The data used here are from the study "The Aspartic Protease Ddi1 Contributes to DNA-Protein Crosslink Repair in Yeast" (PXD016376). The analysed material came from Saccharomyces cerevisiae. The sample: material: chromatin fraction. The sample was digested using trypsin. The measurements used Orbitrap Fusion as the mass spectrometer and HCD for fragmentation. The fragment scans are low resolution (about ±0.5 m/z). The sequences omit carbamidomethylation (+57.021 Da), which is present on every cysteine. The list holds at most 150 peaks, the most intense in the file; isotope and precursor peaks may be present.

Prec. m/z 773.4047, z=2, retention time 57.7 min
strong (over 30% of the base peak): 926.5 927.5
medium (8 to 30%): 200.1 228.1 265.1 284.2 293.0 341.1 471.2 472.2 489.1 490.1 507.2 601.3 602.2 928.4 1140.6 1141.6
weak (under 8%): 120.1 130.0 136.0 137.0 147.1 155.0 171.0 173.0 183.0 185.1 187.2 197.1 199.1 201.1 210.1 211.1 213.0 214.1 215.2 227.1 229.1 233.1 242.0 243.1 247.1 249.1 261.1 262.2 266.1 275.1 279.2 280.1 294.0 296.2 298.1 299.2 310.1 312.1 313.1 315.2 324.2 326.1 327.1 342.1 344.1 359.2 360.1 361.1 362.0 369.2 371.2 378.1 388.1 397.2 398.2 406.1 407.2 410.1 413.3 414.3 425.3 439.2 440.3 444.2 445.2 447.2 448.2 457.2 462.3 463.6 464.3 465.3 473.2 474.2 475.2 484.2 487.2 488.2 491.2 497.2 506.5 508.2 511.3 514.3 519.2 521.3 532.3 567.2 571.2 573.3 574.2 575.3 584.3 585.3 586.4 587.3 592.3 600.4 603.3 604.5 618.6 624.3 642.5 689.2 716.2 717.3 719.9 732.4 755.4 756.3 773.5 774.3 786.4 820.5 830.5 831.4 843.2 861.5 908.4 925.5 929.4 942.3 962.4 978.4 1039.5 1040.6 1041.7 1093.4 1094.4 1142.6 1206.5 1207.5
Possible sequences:
  EYITIPLDSSEIR[Label:13C(6)15N(4)]: confident, 99%
Modifications: a heavy SILAC label on R13 | Elemental formula: C62[13C]6H110N12[15N]4O24 | Calculated mass: 1544.7962 Da | Precursor error: -0.8 ppm | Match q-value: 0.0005 | Precursor neutral mass: 1544.795 Da
Labelled peaks: y1 at 185.1, y2 at 298.1, y4 at 514.3, y5 at 601.3, y6 at 716.2, y8 at 926.5, y9 at 1039.5, y10 at 1140.6, b2 at 293.0, b3 at 406.1, b4 at 507.2, b7 at 830.5, y5-NH3 at 584.3, y8-H2O at 908.4, b2-H2O at 275.1, b3-H2O at 388.1, b4-H2O at 489.1, b5-H2O at 602.2, a2 at 265.1, a5 at 592.3, immonium Y at 136.0, b4 isotope at 508.2, b5-H2O isotope at 603.3, y8 isotope at 927.5